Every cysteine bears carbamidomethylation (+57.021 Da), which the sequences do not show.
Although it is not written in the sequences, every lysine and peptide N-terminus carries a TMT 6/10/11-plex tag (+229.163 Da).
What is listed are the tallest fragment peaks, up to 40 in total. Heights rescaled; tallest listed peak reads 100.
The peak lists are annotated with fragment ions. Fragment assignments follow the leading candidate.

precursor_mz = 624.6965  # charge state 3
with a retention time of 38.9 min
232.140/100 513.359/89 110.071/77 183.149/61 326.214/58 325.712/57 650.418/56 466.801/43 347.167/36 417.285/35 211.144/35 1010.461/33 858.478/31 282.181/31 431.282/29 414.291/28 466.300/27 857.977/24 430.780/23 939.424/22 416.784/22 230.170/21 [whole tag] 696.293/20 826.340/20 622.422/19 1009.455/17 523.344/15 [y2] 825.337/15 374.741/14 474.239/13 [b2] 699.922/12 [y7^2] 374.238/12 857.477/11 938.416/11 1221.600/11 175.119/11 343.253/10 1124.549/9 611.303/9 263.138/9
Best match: EDIKEFEFK
Chance of being right: 90%
PTMs: only the fixed ones
Formula: C79[13C]12H141N14[15N]3O24
Theoretical neutral mass: 1871.0649 Da
Error: +1.5 ppm
Bonds covered: 2 of 8
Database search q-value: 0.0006
Measured neutral mass: 1871.068 Da
Order taken from the database: E1-D2, I3-E7, F8-K9

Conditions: Sample source (organism): Oceanidesulfovibrio marinus. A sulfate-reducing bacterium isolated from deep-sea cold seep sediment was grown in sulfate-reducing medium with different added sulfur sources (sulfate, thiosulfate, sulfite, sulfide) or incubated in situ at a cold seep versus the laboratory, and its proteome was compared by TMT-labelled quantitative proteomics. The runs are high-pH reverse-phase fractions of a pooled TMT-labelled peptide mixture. The digest was prepared with trypsin. Instrument and fragmentation method: Q Exactive Plus, HCD.